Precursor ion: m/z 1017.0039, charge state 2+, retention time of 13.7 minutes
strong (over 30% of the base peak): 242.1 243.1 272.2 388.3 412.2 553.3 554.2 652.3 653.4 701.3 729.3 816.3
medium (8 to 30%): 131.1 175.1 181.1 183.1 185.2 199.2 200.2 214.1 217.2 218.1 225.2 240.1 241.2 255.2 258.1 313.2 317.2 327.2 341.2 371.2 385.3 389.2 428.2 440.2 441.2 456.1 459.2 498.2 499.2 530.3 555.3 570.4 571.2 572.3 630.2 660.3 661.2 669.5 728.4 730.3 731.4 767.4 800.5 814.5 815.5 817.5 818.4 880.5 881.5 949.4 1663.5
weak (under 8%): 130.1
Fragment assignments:
  553.3 y(5)+
  242.1 b(2)+
  652.3 y(6)+
  272.2 y(2)+
  701.3 b(6)-H2O+
  371.2 b(3)+
  440.2 b(4)-H2O+
  385.3 y(3)+
  225.2 b(2)-NH3+
  767.4 y(7)+
  255.2 y(2)-NH3+
  880.5 y(8)+
  214.1 a(2)+
  175.1 y(1)+
Proposed sequence: IQESTC[+57.0215]FSAELDVPALPR [very high, 99%]
Mods: carbamidomethylation on C6
Theoretical neutral mass: 2031.9935 Da
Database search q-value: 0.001
Neutral mass: 2031.993 Da

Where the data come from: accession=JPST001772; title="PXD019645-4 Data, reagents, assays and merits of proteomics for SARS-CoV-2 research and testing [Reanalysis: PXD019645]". The proteins had been digested by trypsin. The data come from Orbitrap Fusion Lumos. Fragments were measured at unit resolution, so match them within 0.5 m/z.